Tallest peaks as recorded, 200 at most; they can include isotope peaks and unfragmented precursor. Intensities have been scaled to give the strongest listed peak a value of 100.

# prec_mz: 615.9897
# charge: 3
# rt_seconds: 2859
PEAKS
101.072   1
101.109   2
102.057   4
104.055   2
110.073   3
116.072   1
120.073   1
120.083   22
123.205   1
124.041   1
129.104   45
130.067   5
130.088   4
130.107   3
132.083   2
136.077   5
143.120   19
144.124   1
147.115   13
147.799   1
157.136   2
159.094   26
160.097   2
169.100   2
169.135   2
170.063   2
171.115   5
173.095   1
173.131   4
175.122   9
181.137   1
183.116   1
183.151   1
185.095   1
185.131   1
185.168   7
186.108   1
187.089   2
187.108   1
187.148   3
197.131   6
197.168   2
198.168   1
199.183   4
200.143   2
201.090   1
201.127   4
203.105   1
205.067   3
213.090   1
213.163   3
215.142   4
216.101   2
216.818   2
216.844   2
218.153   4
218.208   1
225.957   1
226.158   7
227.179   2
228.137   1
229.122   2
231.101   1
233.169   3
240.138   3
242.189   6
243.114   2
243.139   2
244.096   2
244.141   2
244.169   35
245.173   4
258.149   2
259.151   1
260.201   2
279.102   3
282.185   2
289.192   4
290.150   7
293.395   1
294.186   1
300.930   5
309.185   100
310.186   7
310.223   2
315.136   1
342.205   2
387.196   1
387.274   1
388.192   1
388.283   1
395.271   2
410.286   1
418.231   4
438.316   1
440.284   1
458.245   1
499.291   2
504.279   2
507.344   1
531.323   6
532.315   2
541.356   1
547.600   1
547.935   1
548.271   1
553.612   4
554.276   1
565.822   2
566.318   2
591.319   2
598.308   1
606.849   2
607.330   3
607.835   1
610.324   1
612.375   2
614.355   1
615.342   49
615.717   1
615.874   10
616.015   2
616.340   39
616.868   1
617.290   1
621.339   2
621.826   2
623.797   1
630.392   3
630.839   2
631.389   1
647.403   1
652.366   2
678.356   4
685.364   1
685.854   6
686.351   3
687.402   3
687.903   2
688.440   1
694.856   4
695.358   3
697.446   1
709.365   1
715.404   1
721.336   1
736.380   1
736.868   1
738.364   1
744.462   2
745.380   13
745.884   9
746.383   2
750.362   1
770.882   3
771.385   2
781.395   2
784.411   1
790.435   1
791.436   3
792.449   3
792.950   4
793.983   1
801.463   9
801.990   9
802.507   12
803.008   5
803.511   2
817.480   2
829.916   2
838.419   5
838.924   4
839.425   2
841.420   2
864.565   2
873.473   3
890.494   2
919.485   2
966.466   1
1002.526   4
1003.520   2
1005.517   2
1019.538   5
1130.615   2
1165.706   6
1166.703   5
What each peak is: y(1) +K (147.115); y(2) +A (218.153); y(3) +A (289.192); y(4) +E (418.231); y(5) +I (531.323); y(6) +V (630.392); y(8) +NE (873.473); y(9) +E (1002.526); y(10) +K (1130.615); y(10)^2 (565.822); y(12)^2 +EE (694.856); y(13)^2 +T (745.380); y(14)^2 +W (838.419); b(2) +GL (171.115); b(4) +WT (458.245); y(1)-H2O (129.104); y(1)-NH3 (130.088); y(2)-H2O (200.143); y(2)-NH3 (201.127); y(6)-H2O (612.375); y(11)-H2O^2 (621.339); y(11)-NH3^2 (621.826); y(12)-H2O^2 (685.854); y(13)-H2O^2 (736.380); y(13)-NH3^2 (736.868); y(14)-NH3^2 (829.916); b(13)-NH3^2 (770.882); b(15)-H2O^2 (841.420); a(2) (143.120); internal EVI (342.205); K immonium (101.109); E immonium (102.057); W immonium (159.094); y(1)-H2O 13C (130.107); a(2) 13C (144.124); W immonium 13C (160.097); y(12)-H2O^2 13C (686.351); y(12)^2 13C (695.358); y(13)^2 13C (745.884); y(13)^2 13C2 (746.383); b(13)-NH3^2 13C (771.385); y(14)^2 13C (838.924); y(14)^2 13C2 (839.425)
Proposed peptide: GLWTEEKENEVIEAAK
Match confidence: 99%
Alternatives: nothing close
Mods: none
Formula: C81H128N20O29
Theoretical neutral mass: 1844.9156 Da
Matched intensity: 29%
Protein: Pyruvate dehydrogenase E1 component subunit alpha (pdhA, A0A2R8A0V9)
Neutral mass: 1844.947 Da

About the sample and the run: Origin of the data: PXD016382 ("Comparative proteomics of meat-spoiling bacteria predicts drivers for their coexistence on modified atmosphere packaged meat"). The digestion used trypsin. Spectra from Q Exactive HF-X, fragmentation method HCD.